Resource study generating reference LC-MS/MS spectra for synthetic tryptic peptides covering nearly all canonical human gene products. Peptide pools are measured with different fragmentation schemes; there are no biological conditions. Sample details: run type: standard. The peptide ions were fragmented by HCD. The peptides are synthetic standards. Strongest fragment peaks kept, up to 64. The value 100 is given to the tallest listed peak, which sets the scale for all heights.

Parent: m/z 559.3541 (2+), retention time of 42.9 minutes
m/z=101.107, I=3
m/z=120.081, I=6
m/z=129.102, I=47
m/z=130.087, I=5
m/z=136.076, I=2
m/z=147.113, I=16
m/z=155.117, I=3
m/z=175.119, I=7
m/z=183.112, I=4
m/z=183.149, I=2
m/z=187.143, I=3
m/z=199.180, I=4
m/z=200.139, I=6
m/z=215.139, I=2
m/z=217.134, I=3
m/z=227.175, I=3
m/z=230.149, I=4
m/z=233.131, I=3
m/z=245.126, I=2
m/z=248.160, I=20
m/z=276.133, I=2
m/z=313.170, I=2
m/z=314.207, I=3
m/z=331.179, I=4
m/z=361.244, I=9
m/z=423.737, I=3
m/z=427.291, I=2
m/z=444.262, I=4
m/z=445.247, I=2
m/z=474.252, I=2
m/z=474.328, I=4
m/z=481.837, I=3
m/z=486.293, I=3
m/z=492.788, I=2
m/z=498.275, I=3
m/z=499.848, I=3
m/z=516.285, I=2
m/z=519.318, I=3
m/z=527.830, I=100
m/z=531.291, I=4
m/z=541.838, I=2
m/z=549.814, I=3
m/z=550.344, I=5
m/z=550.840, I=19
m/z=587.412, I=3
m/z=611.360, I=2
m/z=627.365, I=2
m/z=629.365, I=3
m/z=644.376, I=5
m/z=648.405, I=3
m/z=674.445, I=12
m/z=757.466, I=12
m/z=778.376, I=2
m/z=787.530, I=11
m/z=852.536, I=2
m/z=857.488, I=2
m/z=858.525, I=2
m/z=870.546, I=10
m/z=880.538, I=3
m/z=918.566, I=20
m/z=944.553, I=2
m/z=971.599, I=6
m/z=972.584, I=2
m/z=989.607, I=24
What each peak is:
147.113	y1 +K
248.160	y2 +T
361.244	y3 +L
474.328	y4 +L
587.412	y5 +L
674.445	y6 +S
787.530	y7 +L
918.566	y8 +M
989.607	y9 +A
200.139	b2 +KA
331.179	b3 +M
444.262	b4 +L
531.291	b5 +S
644.376	b6 +L
757.466	b7 +L
870.546	b8 +L
971.599	b9 +T
486.293	b9++
129.102	y1-H2O
130.087	y1-NH3
230.149	y2-H2O
972.584	y9-NH3
183.112	b2-NH3
313.170	b3-H2O
852.536	b8-H2O
101.107	a1
550.344	prec-H2O++
550.840	prec-NH3++
187.143	int(LT-CO)
199.180	int(LL-CO)
215.139	int(LT)
227.175	int(LL)
314.207	int(LSL)
427.291	int(LSLL)
445.247	int(MLSL)
Possible sequences:
#1 KAMLSLLLTK (99%)
Modifications: none
Bonds covered: 9 of 9
Precursor neutral mass: 1116.694 Da